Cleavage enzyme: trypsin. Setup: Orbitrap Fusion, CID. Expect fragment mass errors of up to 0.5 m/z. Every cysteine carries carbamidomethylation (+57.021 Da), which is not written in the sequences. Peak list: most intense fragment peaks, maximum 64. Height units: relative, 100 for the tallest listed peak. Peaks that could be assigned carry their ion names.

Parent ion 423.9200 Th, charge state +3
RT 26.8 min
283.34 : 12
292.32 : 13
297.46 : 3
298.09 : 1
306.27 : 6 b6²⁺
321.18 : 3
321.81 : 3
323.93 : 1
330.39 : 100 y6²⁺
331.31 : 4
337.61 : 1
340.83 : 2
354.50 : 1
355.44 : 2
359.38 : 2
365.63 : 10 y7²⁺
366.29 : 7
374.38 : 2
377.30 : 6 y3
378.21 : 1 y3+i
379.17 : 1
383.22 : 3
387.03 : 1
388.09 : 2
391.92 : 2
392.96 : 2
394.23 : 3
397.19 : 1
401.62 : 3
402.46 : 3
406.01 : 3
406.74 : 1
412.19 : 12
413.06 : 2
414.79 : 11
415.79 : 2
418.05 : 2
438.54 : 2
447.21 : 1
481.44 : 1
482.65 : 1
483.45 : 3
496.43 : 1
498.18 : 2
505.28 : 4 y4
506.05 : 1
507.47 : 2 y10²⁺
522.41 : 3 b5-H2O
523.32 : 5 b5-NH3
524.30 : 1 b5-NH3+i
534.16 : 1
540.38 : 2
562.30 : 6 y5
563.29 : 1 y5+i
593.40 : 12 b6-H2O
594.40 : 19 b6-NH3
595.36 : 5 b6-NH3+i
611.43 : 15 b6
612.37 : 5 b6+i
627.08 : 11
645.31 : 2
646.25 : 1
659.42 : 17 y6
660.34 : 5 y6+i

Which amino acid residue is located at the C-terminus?
R = arginine.

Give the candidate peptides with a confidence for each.
QKLGIAPGQTTR
Confidence in the match: firm

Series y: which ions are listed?
y3, y4, y5, y6, y7 and y10.

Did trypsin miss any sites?
1, C-terminal to K2.

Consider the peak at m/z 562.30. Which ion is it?
Peak at m/z 562.30, assigned y5: the last 5 residues (GQTTR), charge 1+.

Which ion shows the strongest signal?
The peak at m/z 330.39 is assigned to y6²⁺, which represents the last 6 residues (PGQTTR), charge 2+.